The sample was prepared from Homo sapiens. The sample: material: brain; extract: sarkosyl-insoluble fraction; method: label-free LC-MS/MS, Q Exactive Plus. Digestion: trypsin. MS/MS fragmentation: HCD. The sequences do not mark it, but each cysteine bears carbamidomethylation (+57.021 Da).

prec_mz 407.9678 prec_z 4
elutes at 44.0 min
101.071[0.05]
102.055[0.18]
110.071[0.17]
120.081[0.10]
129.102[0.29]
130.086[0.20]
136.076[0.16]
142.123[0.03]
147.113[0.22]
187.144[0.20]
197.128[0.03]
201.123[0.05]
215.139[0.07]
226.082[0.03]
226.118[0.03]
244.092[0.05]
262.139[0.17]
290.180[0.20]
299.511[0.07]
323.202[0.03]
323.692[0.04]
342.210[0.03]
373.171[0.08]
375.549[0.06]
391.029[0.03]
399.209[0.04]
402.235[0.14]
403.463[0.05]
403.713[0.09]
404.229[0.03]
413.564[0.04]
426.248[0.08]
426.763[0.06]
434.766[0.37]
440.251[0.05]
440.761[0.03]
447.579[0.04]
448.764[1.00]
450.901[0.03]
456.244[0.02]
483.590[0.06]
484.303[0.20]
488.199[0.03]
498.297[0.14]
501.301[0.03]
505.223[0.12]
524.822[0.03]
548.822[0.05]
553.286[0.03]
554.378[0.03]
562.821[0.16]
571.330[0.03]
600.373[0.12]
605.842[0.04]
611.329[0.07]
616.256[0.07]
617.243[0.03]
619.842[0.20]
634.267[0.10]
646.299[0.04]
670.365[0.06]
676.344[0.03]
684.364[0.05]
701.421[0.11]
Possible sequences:
1. YGRIRLHVENEDK - near certain, 99%
Formula: C70H113N23O22; Error: -0.6 ppm; Matched intensity: 61%; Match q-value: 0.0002; Protein match: Coatomer subunit delta (ARCN1, P48444); Protein positions: 310-322; Neutral mass: 1627.842 Da; Order not fixed by the main ion series: Y1-R5, L6-H7
Ions assigned: 102.055 immonium E; 110.071 immonium H; 129.102 y1-H2O; 130.086 y1-NH3; 136.076 immonium Y; 147.113 y1; 226.082 int. EN-H2O; 244.092 int. EN; 262.139 y2; 299.511 b7 3+; 323.692 b5 2+; 373.171 y3-H2O; 375.549 b9 3+; 403.463 precursor-H2O 4+; 403.713 precursor-NH3 4+; 413.564 b10 3+; 440.251 b7-NH3 2+; 448.764 b7 2+; 488.199 y4-NH3; 498.297 b8 2+; 505.223 y4; 562.821 b9 2+; 611.329 b10-NH3 2+; 616.256 y5-H2O; 617.243 y5-NH3; 619.842 b10 2+; 634.267 y5; 684.364 b11 2+